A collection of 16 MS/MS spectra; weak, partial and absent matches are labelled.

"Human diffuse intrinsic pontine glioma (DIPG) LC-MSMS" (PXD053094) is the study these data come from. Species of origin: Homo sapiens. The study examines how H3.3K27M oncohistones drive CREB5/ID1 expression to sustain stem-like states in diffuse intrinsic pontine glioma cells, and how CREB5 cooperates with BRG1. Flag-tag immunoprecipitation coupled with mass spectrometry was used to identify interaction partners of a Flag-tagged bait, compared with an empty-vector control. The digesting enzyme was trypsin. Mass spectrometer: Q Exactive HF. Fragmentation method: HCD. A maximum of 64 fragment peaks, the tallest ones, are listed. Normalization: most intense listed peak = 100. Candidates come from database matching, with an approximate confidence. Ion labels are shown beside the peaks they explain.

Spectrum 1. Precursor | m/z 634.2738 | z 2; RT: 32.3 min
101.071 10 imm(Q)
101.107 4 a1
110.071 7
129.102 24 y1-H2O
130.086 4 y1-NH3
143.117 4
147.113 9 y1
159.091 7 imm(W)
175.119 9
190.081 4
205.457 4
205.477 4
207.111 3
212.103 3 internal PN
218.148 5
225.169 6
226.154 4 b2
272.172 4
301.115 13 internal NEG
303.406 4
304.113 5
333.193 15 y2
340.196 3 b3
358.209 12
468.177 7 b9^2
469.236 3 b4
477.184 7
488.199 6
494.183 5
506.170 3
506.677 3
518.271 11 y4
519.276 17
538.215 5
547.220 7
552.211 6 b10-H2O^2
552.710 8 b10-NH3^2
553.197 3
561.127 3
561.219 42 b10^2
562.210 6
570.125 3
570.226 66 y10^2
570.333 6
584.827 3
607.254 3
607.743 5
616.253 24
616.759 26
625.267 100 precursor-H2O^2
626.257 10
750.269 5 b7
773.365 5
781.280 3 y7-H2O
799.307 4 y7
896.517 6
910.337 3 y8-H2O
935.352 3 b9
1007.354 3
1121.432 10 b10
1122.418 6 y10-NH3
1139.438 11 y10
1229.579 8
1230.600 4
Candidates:
- KPNEGADGQWK with a calcium ion in place of two protons (+37.947 Da) (unlocalised) (strong)
Measured neutral mass: 1266.533 Da

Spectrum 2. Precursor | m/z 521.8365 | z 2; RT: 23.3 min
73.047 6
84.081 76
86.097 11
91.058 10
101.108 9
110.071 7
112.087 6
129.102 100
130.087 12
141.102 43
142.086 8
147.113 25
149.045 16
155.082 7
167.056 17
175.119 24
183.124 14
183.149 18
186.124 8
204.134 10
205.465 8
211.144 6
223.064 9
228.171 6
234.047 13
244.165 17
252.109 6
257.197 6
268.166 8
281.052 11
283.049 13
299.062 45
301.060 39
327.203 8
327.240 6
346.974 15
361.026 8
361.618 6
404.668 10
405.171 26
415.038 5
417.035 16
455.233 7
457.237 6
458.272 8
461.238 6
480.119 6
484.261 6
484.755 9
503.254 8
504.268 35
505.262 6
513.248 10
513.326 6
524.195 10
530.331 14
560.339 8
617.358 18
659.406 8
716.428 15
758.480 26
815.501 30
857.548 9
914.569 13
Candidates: unknown
Measured neutral mass: 1041.658 Da

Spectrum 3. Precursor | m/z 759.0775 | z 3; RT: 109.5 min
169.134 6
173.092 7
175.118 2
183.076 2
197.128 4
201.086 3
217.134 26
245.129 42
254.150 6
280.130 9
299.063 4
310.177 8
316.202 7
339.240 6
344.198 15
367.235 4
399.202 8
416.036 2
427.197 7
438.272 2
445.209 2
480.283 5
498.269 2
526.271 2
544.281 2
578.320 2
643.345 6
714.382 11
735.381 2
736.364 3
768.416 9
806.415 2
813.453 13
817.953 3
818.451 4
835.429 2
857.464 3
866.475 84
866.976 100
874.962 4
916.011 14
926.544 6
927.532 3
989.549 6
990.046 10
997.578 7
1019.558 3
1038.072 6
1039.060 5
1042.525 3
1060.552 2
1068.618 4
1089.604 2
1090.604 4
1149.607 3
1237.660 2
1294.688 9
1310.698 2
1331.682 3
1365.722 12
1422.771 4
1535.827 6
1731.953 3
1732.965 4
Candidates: no peptide assigned
Measured neutral mass: 2274.211 Da

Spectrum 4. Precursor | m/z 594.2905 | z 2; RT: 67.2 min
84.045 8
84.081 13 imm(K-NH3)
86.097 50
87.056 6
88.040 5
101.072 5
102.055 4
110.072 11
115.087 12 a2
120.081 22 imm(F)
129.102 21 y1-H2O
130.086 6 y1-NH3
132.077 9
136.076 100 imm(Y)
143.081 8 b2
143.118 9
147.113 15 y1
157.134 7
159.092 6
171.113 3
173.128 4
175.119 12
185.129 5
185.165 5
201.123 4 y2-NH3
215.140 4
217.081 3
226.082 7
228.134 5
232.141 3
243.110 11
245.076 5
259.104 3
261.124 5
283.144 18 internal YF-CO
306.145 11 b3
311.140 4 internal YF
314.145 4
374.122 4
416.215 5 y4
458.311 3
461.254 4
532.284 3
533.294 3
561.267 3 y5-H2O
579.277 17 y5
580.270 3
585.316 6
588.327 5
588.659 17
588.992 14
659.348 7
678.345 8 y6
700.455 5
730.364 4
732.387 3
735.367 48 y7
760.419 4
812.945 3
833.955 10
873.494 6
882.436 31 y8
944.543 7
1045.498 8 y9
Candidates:
- AAYFGVYD[Dehydrated]TAK (weak)
- AAYFGVYDT[Dehydrated]AK (very weak)
The site of the modification is ambiguous.
Measured neutral mass: 1186.566 Da

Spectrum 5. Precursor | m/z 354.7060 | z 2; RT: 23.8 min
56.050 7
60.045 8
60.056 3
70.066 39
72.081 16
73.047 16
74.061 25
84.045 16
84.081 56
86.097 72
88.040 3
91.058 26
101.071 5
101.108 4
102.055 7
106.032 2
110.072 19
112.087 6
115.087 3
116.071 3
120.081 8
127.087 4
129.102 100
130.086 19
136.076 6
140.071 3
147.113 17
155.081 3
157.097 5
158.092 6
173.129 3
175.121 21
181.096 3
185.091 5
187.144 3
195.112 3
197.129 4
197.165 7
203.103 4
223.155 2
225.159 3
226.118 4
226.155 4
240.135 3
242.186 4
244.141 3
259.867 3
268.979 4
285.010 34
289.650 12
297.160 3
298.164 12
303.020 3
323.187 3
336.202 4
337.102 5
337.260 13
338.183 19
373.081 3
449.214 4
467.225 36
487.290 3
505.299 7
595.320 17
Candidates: not identified
Measured neutral mass: 707.397 Da

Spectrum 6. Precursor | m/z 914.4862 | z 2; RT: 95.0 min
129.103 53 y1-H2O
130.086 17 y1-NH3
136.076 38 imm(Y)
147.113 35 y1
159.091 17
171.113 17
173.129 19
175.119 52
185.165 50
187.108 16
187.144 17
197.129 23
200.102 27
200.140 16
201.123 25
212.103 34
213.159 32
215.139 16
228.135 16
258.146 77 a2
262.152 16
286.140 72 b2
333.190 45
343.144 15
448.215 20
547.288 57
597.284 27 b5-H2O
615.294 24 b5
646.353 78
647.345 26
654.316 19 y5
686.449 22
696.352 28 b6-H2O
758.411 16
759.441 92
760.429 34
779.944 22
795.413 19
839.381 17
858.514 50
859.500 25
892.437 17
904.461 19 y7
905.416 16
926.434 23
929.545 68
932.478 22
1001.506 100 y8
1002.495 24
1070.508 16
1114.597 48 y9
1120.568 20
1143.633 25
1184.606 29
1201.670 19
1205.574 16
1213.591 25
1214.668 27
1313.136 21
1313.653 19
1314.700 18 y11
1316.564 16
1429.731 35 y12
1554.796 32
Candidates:
- [Carbamidomethyl]-DLLDTVLPHLYNETK (weak)
Measured neutral mass: 1826.958 Da

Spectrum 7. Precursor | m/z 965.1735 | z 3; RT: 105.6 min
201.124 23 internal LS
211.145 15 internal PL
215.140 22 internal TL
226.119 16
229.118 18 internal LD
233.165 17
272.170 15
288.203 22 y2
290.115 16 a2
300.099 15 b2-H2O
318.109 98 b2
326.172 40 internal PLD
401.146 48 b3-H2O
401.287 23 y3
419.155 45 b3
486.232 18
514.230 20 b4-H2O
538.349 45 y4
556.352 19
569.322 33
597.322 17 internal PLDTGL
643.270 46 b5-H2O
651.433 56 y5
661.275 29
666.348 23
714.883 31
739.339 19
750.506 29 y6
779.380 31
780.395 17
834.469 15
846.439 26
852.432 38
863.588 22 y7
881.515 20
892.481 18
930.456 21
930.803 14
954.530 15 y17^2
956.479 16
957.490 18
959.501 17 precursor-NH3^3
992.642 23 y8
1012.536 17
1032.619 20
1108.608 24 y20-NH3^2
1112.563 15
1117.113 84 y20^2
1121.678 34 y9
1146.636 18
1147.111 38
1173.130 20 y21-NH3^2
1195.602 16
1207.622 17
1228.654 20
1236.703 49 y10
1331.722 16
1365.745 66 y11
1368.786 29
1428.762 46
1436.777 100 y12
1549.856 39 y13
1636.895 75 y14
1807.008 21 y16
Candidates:
- W[Oxidation]DTLEPLDTGLSLAEDEELVLHLLR (moderate)
Measured neutral mass: 2892.499 Da

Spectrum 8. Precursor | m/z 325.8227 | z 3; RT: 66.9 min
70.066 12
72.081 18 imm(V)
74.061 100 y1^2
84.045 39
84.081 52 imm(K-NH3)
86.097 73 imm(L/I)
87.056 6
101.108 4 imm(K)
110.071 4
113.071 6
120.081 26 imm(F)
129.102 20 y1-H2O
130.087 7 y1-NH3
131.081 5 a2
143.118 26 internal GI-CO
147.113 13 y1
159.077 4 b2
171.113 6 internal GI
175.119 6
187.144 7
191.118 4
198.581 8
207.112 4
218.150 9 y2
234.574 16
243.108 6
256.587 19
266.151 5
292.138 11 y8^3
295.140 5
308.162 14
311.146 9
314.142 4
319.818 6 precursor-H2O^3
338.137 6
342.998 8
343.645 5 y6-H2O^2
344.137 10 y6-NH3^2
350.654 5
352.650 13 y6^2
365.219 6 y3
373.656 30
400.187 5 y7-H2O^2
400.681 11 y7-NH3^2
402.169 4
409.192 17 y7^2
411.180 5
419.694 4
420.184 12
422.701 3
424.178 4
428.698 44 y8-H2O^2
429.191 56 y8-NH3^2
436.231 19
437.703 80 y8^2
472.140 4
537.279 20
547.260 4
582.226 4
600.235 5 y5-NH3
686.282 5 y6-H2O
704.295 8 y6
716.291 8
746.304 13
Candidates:
- TGISDVFAK and a calcium ion in place of two protons (+37.947 Da), position not fixed by the fragments (strong)
Measured neutral mass: 974.446 Da

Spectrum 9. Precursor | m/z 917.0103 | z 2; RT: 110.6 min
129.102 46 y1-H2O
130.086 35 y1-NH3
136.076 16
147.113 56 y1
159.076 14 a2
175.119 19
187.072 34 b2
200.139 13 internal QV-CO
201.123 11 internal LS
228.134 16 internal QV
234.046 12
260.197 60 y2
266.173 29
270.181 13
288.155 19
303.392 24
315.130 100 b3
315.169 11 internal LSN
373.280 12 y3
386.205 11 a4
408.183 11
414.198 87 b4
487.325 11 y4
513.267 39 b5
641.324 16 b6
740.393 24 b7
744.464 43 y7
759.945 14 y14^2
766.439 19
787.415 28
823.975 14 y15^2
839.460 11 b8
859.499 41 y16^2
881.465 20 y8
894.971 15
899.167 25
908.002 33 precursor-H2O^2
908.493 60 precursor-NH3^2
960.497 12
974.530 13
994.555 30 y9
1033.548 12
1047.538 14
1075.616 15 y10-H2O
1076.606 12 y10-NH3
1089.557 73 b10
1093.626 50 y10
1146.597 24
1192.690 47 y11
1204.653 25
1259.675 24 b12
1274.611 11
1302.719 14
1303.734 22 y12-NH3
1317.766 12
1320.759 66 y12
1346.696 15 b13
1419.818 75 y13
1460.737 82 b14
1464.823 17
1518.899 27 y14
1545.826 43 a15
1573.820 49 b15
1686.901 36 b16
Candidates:
- DAQVVQVVLDGLSNILK plus a sodium ion in place of a proton (+21.982 Da), site not determined (strong)
Measured neutral mass: 1832.006 Da

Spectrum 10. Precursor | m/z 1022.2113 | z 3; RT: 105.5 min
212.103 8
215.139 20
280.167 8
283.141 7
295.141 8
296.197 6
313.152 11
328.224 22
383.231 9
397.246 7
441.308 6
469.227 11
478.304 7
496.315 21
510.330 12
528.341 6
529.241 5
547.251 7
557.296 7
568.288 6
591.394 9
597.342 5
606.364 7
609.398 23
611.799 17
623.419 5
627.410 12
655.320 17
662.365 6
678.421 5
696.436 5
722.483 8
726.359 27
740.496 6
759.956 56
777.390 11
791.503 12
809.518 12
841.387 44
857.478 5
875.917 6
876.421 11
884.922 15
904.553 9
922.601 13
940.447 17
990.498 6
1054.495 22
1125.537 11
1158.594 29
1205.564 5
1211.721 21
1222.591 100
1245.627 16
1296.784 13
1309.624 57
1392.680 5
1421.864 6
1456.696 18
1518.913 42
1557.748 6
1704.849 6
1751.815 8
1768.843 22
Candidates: unidentified
Measured neutral mass: 3063.612 Da

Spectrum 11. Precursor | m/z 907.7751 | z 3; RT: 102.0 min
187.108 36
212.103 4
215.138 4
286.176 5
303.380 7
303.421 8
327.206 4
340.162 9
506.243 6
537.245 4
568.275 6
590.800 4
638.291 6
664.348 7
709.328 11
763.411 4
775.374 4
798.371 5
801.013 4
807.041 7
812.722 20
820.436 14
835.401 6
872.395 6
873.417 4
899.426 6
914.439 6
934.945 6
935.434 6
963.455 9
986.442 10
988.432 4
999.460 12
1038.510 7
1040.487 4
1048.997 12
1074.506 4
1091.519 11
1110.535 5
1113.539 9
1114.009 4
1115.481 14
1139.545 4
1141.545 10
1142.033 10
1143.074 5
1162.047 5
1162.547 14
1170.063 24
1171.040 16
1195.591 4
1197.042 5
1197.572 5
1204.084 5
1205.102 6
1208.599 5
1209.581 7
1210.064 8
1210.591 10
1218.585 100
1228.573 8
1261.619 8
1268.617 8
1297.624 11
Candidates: unassigned
Measured neutral mass: 2720.303 Da

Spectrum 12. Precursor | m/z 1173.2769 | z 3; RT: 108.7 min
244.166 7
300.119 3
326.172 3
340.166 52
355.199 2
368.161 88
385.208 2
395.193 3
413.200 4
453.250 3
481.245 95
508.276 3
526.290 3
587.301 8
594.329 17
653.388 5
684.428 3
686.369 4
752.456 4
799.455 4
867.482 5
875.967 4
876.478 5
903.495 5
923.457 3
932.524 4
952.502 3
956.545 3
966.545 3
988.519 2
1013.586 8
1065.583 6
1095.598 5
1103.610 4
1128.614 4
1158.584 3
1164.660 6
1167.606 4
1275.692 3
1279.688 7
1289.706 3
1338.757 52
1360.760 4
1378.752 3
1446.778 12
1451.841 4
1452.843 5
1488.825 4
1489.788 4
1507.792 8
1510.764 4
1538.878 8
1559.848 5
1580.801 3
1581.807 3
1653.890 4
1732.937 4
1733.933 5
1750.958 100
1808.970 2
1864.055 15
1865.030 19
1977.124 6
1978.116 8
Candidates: no peptide assigned
Measured neutral mass: 3516.809 Da

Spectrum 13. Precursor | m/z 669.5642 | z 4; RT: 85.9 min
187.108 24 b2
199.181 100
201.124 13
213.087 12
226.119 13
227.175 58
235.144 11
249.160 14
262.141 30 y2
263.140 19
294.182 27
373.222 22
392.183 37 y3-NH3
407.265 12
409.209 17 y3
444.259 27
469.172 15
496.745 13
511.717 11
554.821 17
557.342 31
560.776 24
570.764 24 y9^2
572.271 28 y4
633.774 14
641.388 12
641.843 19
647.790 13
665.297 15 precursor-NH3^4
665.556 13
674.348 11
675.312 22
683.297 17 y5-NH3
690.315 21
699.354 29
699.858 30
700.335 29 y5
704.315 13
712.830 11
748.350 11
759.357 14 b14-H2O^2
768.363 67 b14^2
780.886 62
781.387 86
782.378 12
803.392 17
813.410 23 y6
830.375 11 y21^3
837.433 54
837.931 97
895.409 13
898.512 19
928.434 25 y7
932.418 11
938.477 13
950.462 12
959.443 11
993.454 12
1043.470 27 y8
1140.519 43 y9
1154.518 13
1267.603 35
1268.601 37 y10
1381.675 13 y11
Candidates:
- SVNDQPSGNLPFLKPDDIQYFDK and a potassium ion in place of a proton (+37.956 Da), position not fixed by the fragments (strong)
Measured neutral mass: 2674.228 Da

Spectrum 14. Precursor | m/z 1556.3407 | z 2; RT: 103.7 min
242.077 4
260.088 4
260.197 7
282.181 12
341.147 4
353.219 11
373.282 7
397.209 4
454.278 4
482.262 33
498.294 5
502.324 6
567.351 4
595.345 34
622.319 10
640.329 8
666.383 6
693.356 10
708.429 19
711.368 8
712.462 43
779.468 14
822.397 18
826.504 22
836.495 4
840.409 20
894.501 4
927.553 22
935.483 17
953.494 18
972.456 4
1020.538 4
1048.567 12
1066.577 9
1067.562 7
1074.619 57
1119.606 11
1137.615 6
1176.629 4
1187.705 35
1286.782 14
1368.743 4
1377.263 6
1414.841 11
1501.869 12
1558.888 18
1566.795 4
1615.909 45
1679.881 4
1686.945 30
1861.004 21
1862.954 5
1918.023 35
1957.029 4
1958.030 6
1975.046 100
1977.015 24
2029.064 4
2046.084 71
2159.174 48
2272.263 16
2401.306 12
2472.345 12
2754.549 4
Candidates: no confident match
Measured neutral mass: 3110.667 Da

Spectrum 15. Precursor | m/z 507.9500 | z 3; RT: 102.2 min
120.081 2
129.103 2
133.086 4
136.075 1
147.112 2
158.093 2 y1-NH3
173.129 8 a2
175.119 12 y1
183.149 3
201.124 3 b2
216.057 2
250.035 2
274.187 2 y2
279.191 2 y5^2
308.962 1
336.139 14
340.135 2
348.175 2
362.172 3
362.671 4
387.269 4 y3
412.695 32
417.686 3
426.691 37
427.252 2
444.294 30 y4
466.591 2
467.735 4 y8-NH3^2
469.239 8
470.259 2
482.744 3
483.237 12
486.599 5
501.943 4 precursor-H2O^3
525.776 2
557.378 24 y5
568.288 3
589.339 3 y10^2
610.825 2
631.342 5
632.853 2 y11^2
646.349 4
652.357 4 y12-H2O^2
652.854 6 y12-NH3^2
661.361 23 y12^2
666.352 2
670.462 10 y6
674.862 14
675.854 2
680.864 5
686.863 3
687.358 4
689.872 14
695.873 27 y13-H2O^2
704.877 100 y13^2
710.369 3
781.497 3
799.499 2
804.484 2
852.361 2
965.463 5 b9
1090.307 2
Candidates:
- ISGSILNELIGLVR with a calcium ion in place of two protons (+37.947 Da); the site is not settled (strong)
Measured neutral mass: 1520.828 Da

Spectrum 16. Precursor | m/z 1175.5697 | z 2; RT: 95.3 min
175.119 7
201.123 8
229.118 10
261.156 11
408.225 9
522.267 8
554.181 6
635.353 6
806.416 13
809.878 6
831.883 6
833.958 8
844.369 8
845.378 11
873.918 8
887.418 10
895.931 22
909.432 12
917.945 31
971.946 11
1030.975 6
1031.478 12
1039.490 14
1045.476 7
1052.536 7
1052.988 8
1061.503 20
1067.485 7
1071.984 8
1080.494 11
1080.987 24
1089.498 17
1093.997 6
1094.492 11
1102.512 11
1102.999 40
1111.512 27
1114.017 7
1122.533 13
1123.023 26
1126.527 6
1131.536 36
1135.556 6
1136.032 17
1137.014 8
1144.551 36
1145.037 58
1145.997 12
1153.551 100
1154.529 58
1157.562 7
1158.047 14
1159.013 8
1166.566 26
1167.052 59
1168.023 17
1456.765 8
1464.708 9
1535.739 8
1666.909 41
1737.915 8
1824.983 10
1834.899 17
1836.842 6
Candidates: not identified
Measured neutral mass: 2349.125 Da